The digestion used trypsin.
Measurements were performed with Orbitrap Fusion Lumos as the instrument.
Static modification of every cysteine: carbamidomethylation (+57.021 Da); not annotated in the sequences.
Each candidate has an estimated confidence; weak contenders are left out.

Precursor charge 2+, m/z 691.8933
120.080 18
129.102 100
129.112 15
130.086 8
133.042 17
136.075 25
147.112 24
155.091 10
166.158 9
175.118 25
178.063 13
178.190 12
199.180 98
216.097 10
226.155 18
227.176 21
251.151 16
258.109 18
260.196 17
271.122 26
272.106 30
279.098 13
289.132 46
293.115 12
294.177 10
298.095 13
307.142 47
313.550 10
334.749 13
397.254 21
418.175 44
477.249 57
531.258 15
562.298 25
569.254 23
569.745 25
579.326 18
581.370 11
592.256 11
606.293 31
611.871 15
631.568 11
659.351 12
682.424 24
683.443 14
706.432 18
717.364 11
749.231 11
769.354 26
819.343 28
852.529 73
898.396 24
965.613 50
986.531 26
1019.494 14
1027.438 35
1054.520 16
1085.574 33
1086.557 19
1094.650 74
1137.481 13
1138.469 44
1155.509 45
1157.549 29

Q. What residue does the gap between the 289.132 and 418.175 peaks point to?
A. That is a gap of 129.043, so it matches glutamate (E) (residue mass 129.043).

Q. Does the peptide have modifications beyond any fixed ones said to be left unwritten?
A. No, none.

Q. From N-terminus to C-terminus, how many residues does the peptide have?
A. The peptide has 12 residues.

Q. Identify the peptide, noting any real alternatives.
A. CKELGITALHIK (confidence 0.99)

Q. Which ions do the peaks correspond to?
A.
ion	m/z
y1	147.112
y2	260.196
y3	397.254
y5	581.370
y6	682.424
y8	852.529
y9	965.613
y10	1094.650
y11^2+	611.871
b2	289.132
b3	418.175
b4	531.258
b9	986.531
b10^2+	562.298
y1-H2O	129.102
y1-NH3	130.086
b2-H2O	271.122
b2-NH3	272.106
a1	133.042
Another precursor seems to contribute: LIQEEYEGICK (2+), giving b2 227.176, y2 307.142, y4 477.249, y5 606.293, y6 769.354, y7 898.396, y8 1027.438